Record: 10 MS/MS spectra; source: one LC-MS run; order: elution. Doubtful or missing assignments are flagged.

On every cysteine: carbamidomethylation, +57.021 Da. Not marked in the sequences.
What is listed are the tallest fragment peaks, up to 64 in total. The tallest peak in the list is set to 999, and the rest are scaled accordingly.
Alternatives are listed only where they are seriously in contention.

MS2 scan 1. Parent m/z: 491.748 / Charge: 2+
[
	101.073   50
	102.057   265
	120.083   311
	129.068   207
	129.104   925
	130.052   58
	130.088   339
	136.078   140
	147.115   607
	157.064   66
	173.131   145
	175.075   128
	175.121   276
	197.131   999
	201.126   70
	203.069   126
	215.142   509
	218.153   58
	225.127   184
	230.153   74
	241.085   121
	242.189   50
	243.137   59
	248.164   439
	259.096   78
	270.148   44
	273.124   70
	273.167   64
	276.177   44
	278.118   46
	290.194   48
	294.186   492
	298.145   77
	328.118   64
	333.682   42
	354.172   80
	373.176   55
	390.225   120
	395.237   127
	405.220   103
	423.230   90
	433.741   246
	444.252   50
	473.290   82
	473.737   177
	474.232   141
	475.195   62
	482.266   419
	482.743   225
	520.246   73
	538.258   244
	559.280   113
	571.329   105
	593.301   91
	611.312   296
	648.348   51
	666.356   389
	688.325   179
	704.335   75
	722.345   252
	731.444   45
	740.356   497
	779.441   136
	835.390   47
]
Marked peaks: y1 +K at 147.115, y2 +T at 248.164, y3 +F at 395.237, y4 +S at 482.266, y5 +E at 611.312, y6 +E at 740.356, b2 +EI at 243.137, y1-H2O at 129.104, y1-NH3 at 130.088, y2-H2O at 230.153, y5-H2O at 593.301, y6-H2O at 722.345, b2-H2O at 225.127, b3-H2O at 354.172, a1 at 102.057, a2 at 215.142, p-H2O++ at 482.743, EE-H2O internal at 241.085, EE internal at 259.096, imm(F) at 120.083
Suggested sequence: EIEESFTK (high, 99%)
Elemental formula: C43H67N9O17

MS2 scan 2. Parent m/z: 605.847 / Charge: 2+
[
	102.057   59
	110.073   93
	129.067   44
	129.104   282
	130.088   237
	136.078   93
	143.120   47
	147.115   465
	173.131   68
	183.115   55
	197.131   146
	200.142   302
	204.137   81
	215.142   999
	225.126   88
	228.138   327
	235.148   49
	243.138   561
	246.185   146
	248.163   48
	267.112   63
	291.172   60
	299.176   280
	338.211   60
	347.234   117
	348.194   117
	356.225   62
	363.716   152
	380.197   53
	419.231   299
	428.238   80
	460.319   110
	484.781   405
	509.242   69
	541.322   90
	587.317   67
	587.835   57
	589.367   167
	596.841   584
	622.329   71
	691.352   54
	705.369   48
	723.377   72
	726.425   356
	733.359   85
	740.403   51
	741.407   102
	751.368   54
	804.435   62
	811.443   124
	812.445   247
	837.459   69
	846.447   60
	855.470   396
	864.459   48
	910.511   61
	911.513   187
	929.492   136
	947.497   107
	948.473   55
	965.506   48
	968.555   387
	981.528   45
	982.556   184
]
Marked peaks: y1 +K at 147.115, y2 +V at 246.185, y3 +T at 347.234, y4 +L at 460.319, y5 +E at 589.367, y6 +H at 726.425, y6++ at 363.716, y7 +E at 855.470, y7++ at 428.238, y8 +I at 968.555, y8++ at 484.781, y9++ +I at 541.322, b2 +EI at 243.138, b3 +I at 356.225, b5 +EH at 622.329, b6 +E at 751.368, b7 +L at 864.459, b8 +T at 965.506, y1-H2O at 129.104, y1-NH3 at 130.088, y7-H2O at 837.459, y7-H2O++ at 419.231, b2-H2O at 225.126, b3-H2O at 338.211, b6-H2O at 733.359, b7-H2O at 846.447, b8-H2O at 947.497, a1 at 102.057, a2 at 215.142, a6 at 723.377, p-H2O++ at 596.841, EH internal at 267.112, IEH internal at 380.197, IEHE internal at 509.242, imm(H) at 110.073
Suggested sequence: EIIEHELTVK (high, 99%)
Elemental formula: C54H91N13O18

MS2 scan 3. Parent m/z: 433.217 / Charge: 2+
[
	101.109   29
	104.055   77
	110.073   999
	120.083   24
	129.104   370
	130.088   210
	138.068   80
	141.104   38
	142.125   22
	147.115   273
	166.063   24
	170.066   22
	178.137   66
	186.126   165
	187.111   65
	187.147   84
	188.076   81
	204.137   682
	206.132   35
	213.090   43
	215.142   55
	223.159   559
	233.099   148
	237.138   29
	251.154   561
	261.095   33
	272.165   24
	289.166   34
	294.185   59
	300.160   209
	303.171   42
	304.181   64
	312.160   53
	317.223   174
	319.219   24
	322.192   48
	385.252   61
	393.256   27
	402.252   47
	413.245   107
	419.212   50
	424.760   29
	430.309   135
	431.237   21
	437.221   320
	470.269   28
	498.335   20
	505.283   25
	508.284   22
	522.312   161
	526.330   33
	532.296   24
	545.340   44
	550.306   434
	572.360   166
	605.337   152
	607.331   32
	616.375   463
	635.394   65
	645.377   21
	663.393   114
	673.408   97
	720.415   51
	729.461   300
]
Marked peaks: y1 +K at 147.115, y2 +F at 294.185, y3 +V at 393.256, y4 +D at 508.284, y5 +P at 605.337, y5++ at 303.171, b2 +ME at 261.095, y1-H2O at 129.104, y1-NH3 at 130.088, a2 at 233.099, imm(K) at 101.109, imm(M) at 104.055, imm(F) at 120.083
Suggested sequence: MEPDVFK (fairly high, 90%)
Elemental formula: C39H60N8O12S
Probably mixed in: HLADLLGK (2+, m/z 433.76): y2 at 204.137, b2 at 251.154, y3 at 317.223, b3 at 322.192, y4 at 430.309, b4 at 437.221, y5 at 545.340, b5 at 550.306, y6 at 616.375, b6 at 663.393, b7 at 720.415, y7 at 729.461

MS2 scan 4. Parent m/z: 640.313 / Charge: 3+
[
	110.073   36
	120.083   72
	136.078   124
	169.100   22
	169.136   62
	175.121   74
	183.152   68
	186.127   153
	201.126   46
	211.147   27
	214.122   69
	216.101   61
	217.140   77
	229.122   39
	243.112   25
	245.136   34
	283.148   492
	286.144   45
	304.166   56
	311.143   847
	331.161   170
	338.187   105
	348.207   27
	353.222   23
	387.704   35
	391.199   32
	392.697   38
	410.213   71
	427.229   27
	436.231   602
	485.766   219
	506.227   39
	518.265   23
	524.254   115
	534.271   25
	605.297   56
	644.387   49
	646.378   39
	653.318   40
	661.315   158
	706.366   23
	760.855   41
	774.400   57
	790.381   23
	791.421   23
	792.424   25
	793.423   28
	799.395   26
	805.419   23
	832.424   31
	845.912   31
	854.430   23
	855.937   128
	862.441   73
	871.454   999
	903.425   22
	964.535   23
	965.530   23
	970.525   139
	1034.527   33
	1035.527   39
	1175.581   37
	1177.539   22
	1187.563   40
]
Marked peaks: y1 +R at 175.121, y2 +E at 304.166, y7 at 790.381, y10 +PHY at 1187.563, y13++ +SVM(ox) at 760.855, y15++ +GI at 845.912, y16++ +D at 903.425, b2 +ID at 229.122, b3 +G at 286.144, a2 at 201.126, imm(H) at 110.073, imm(Y) at 136.078
Suggested sequence: IDGISVM(ox)PHYTVNGDER (fairly high, 90%)
Elemental formula: C81H127N23O29S
Probably mixed in: YFVPIHGEYR (2+, m/z 640.83): b2 at 311.143, y2 at 338.187, b3 at 410.213, y4 at 524.254, y5 at 661.315, y6 at 774.400, y7 at 871.454, y8 at 970.525

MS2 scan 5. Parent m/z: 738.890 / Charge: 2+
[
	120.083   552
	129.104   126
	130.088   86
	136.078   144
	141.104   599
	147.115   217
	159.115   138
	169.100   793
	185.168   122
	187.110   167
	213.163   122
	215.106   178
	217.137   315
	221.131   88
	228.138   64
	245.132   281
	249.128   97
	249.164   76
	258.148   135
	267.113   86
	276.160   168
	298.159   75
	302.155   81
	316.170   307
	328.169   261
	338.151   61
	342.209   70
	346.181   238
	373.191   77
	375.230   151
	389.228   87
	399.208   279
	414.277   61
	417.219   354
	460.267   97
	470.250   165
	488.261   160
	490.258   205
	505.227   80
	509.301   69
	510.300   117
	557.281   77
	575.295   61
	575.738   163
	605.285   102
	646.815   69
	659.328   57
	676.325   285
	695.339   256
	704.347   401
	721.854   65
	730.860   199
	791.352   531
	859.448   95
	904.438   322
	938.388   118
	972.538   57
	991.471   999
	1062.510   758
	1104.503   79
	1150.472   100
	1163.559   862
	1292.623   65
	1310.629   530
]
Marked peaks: y1 +K at 147.115, y5 at 659.328, y7 +TV at 859.448, y8 +I at 972.538, b2 +SV at 187.110, y1-H2O at 129.104, y1-NH3 at 130.088, y3-H2O at 389.228, b2-H2O at 169.100, a2 at 159.115, imm(F) at 120.083
Suggested sequence: SVGNFITVHDM(ox)LK (fairly high, 90%)
Elemental formula: C65H105N17O20S
Probably mixed in: APFTASIDADDVEK (2+, m/z 739.87): y2 at 276.160, b3 at 316.170, y3 at 375.230, b4 at 417.219, b5 at 488.261, y4 at 490.258, b6 at 575.295, y5 at 605.285, y6 at 676.325, y7 at 791.352, y8 at 904.438, y9 at 991.471, y10 at 1062.510, b11 at 1104.503, y11 at 1163.559, y12 at 1310.629

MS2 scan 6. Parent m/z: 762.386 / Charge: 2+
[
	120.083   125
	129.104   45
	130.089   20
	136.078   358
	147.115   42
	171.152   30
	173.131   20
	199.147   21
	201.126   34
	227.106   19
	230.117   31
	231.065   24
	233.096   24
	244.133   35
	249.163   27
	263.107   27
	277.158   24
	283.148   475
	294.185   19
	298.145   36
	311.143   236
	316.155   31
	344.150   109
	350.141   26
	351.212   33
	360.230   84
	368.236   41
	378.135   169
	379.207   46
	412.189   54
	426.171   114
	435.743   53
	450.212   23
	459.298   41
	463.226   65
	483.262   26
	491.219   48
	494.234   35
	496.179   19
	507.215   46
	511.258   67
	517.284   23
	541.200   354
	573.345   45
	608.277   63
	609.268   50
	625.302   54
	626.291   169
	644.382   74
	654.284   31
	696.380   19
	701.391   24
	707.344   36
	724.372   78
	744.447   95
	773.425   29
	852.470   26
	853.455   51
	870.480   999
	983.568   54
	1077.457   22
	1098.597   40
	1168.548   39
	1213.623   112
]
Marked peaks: y1 +K at 147.115, y3 +NV at 360.230, y4 +V at 459.298, y5 +N at 573.345, y6 +A at 644.382, y7 +E at 773.425, y8 +P at 870.480, y8++ at 435.743, y9 +I at 983.568, y10 +D at 1098.597, y11 +D at 1213.623, b2 +YF at 311.143, b3 +D at 426.171, b4 +D at 541.200, b5 +I at 654.284, y1-H2O at 129.104, y1-NH3 at 130.089, y8-H2O at 852.470, y8-NH3 at 853.455, a2 at 283.148, a5 at 626.291, PE internal at 227.106, DD internal at 231.065, FD internal at 263.107, PEA internal at 298.145, DDI internal at 344.150, FDD internal at 378.135, PEAN internal at 412.189, FDDI internal at 491.219, PEANV internal at 511.258, PEANVN internal at 625.302, imm(F) at 120.083, imm(Y) at 136.078
Suggested sequence: YFDDIPEANVNVK (high, 99%)
Elemental formula: C69H102N16O23

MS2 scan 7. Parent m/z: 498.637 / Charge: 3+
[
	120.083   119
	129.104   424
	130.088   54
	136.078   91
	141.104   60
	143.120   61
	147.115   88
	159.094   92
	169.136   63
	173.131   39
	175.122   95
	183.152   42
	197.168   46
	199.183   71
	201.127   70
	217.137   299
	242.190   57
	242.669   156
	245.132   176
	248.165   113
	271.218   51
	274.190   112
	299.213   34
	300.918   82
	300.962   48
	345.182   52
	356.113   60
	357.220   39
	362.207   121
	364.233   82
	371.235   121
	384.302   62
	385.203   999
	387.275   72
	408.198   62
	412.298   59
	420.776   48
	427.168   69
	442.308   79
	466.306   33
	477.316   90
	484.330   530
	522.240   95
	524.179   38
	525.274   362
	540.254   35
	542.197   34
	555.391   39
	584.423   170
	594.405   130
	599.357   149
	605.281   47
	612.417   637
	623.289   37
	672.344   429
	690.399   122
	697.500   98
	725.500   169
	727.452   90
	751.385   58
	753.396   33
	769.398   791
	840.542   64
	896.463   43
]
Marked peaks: y1 +K at 147.115, y2 +T at 248.165, y3 +N at 362.207, y4 +Y at 525.274, y5 +F at 672.344, y6 +P at 769.398, y6++ at 385.203, b2 +KI at 242.190, b4 +TV at 442.308, b5 +L at 555.391, b6 +G at 612.417, b7 +I at 725.500, y1-H2O at 129.104, y1-NH3 at 130.088, y3-NH3 at 345.182, y6-H2O at 751.385, b6-H2O at 594.405, a6 at 584.423, TV-CO internal at 173.131, TV internal at 201.127, PF-CO internal at 217.137, PF internal at 245.132, TVLG internal at 371.235, PFY internal at 408.198, PFYN internal at 522.240, PFYNT internal at 623.289, imm(F) at 120.083, imm(Y) at 136.078
Suggested sequence: KITVLGIPFYNTK (high, 99%)
Elemental formula: C72H116N16O18

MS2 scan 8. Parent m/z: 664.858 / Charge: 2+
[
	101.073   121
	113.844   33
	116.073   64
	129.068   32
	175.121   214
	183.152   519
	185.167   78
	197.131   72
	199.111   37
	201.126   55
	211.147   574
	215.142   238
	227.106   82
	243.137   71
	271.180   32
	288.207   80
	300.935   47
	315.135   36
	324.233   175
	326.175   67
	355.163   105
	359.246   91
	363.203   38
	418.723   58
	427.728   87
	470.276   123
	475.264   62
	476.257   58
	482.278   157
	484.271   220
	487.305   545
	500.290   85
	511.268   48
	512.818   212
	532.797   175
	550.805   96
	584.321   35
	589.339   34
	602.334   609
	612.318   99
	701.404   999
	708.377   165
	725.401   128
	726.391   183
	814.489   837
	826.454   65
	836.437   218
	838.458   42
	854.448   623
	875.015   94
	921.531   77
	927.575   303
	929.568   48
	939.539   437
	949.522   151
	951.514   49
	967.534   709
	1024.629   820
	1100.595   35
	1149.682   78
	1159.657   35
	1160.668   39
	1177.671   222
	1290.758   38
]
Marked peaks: y10 at 1100.595, y10++ at 550.805, b3 +EVP at 326.175, a2 at 201.126
Suggested sequence: EVPDGLIDELTK (low, 40%) or TVCFQLAGYLR at M+1 (very low, 5%)

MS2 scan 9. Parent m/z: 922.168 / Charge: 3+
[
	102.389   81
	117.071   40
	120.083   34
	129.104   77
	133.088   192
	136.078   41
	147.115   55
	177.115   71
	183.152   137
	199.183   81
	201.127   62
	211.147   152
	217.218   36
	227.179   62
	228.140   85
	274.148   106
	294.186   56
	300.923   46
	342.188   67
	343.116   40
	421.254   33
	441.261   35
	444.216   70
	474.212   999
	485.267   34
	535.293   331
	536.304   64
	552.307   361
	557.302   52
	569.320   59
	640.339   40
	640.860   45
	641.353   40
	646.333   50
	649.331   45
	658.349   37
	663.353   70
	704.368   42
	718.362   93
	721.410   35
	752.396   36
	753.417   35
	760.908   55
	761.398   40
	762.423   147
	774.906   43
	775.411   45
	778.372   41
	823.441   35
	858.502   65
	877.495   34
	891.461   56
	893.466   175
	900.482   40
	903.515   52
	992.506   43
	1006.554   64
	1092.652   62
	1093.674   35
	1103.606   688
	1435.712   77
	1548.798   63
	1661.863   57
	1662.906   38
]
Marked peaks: y1 +K at 147.115, y2 +F at 294.186, y5 +PGS at 535.293, y6 +Q at 663.353, y7 +V at 762.423, y8 +M at 893.466, y9 +L at 1006.554, y10 +P at 1103.606, y10++ at 552.307, b2 +IS at 201.127, b4 +DQ at 444.216, b5 +L at 557.302, b6 +T at 658.349, b8 +LE at 900.482, b12 at 1435.712, b12++ at 718.362, b13 +L at 1548.798, b13++ at 774.906, b14 +I at 1661.863, y1-H2O at 129.104, y6-NH3 at 646.333, y13-NH3++ at 721.410, b6-H2O at 640.339, b7-H2O at 753.417, IP-CO internal at 183.152, LI-CO internal at 199.183, IP internal at 211.147, LI internal at 227.179, PLM internal at 342.188, PLMV internal at 441.261, PLMVQ internal at 569.320, imm(F) at 120.083, imm(Y) at 136.078, b13++ isotope at 775.411
Suggested sequence: ISDQLTLEKYDELIPLMVQPGSFK (high, 99%)
Elemental formula: C126H202N28O39S

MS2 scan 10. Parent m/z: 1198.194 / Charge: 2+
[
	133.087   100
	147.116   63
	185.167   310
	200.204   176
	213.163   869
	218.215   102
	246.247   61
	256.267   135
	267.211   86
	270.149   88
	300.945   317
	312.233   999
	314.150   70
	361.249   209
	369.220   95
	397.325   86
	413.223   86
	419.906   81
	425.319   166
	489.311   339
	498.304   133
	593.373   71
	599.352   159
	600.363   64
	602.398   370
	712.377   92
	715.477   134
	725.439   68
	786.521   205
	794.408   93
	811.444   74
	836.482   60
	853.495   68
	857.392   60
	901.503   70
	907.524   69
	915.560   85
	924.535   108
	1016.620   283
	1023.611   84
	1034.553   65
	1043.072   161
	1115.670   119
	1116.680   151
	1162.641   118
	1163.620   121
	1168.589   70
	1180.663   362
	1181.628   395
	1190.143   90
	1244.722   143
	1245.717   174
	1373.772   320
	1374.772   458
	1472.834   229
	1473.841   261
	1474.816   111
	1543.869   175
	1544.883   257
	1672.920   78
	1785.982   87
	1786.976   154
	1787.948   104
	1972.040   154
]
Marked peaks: y1 +K at 147.116, y3 +TL at 361.249, y4 +Q at 489.311, y5 +I at 602.398, y6 +I at 715.477, y7 +A at 786.521, y8 +E at 915.560, y9 +T at 1016.620, y10 +V at 1115.670, y11 +E at 1244.722, y12 +E at 1373.772, y13 +V at 1472.834, y14 +A at 1543.869, y15++ +Q at 836.482, y16 +N at 1785.982, b2 +IV at 213.163, b3 +V at 312.233, b4 +I at 425.319, b6-NH3 at 593.373, a2 at 185.167, a4 at 397.325, ANQ internal at 314.150, INAN internal at 413.223, y10 isotope at 1116.680, y11 isotope at 1245.717, y12 isotope at 1374.772, y13 isotope at 1473.841, y14 isotope at 1544.883, y16 isotope at 1786.976
Suggested sequence: IVVINANQAVEEVTEAIIQTLK (high, 99%)
Elemental formula: C106H183N27O35

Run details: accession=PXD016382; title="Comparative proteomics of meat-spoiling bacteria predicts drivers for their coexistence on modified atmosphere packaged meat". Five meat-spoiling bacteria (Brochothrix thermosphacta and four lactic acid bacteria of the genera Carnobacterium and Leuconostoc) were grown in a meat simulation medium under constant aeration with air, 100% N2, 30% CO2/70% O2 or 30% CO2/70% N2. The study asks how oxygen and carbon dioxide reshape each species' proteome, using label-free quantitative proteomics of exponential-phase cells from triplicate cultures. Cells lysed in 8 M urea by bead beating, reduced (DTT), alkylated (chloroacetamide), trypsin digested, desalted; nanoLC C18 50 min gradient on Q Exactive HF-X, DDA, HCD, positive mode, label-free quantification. Conditions of this sample: material: bacterial cells; medium: meat simulation medium; time: exponential growth phase. Digestion of the proteins employed trypsin. MS2 spectra: HCD, acquired on Q Exactive HF-X.